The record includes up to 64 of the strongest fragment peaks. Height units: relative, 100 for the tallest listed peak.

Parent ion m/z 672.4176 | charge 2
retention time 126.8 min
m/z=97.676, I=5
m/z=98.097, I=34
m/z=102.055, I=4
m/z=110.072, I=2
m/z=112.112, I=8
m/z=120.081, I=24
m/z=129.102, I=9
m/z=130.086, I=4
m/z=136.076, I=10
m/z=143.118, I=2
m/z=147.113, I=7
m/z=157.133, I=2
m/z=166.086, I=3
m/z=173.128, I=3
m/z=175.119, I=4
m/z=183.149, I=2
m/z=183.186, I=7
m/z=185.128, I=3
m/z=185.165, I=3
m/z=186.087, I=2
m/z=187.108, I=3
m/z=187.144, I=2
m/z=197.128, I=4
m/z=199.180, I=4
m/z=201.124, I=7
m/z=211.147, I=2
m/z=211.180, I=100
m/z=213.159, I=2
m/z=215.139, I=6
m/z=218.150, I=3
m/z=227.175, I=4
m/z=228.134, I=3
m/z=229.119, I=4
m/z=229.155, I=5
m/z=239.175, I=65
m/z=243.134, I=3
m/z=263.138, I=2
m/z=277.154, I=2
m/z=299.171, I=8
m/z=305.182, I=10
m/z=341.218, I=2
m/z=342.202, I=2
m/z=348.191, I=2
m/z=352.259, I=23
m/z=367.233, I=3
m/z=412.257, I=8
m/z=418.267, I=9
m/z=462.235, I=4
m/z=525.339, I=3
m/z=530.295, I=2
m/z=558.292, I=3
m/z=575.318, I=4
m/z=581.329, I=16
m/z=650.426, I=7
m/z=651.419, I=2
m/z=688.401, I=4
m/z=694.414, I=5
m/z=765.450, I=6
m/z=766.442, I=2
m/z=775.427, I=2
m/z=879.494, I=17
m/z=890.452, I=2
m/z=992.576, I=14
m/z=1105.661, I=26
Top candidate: (+26.02)-LVLLNAIYLSAK (0.85); or something else (0.15)
Bonds covered: 10 of 11
Order not fixed by the main ion series: L1-V2
Peaks accounted for:
m/z 147.113: y1
m/z 218.150: y2
m/z 305.182: y3
m/z 418.267: y4
m/z 581.329: y5
m/z 694.414: y6
m/z 765.450: y7
m/z 879.494: y8
m/z 992.576: y9
m/z 1105.661: y10
m/z 239.175: b2
m/z 352.259: b3
m/z 650.426: b6
m/z 129.102: y1-H2O
m/z 130.086: y1-NH3
m/z 201.124: y2-NH3
m/z 112.112: a1
m/z 211.180: a2
m/z 157.133: internal-AI-CO
m/z 185.128: internal-AI
m/z 185.165: internal-VL-CO
m/z 186.087: internal-NA
m/z 199.180: internal-LL-CO
m/z 213.159: internal-VL
m/z 227.175: internal-LL
m/z 228.134: internal-LN
m/z 277.154: internal-IY
m/z 299.171: internal-LNA
m/z 341.218: internal-LLN
m/z 348.191: internal-AIY
m/z 412.257: internal-LLNA
m/z 462.235: internal-NAIY
m/z 136.076: immonium Y

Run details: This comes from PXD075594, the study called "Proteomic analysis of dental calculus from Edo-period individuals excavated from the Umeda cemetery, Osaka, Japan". The specimen is from Homo sapiens. The sample: material: dental calculus (archaeological). The proteins had been digested by trypsin. Tandem mass spectra were obtained on Q Exactive Plus by means of HCD fragmentation.